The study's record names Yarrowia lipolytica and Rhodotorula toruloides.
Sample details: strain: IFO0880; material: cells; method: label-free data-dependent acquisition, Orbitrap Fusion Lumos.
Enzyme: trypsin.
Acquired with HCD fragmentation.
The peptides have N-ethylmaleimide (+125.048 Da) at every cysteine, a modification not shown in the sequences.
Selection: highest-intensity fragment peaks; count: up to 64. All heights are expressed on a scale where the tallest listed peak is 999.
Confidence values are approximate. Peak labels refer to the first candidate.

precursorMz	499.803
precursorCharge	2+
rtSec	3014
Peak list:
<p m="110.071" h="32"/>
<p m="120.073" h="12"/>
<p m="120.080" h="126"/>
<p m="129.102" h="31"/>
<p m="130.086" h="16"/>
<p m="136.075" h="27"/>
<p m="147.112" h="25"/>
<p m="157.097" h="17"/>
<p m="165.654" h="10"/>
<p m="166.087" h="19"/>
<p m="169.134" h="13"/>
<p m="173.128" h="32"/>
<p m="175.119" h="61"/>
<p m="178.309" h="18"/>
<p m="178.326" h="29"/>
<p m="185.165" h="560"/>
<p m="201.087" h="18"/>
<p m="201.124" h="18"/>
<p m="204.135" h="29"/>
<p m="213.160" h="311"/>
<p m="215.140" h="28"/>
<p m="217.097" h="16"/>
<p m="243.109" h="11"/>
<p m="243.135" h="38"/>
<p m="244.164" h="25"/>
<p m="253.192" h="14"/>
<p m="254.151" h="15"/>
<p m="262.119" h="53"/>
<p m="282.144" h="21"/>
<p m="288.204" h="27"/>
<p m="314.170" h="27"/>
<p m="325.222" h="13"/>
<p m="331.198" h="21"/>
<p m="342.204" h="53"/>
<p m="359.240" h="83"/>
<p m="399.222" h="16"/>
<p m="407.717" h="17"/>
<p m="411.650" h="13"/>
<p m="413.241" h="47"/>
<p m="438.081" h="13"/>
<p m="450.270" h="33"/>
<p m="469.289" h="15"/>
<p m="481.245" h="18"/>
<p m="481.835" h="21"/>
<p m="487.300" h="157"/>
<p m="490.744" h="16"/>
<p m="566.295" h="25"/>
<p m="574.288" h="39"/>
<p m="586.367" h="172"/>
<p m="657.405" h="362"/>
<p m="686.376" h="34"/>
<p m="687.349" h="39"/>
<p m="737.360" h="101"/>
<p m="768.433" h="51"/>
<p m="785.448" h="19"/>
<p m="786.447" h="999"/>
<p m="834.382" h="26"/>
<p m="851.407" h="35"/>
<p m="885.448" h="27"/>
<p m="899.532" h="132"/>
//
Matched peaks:
- 175.119: y(1)
- 288.204: y(2)
- 359.240: y(3)
- 487.300: y(4)
- 586.367: y(5)
- 657.405: y(6)
- 786.447: y(7)
- 899.532: y(8)
- 450.270: y(8)^2+
- 213.160: b(2)
- 342.204: b(3)
- 413.241: b(4)
- 469.289: y(4)-H2O
- 768.433: y(7)-H2O
- 185.165: a(2)
- 201.087: int. EA
- 215.140: int. LE-CO
- 243.135: int. LE
- 314.170: int. LEA
First choice: VLEAVQALR - 0.99
Calculated monoisotopic mass: 997.5920 Da; Matched intensity: 74%; Neutral mass: 997.591 Da; Termini: one end was not made by the enzyme; Stretches of unproven order: none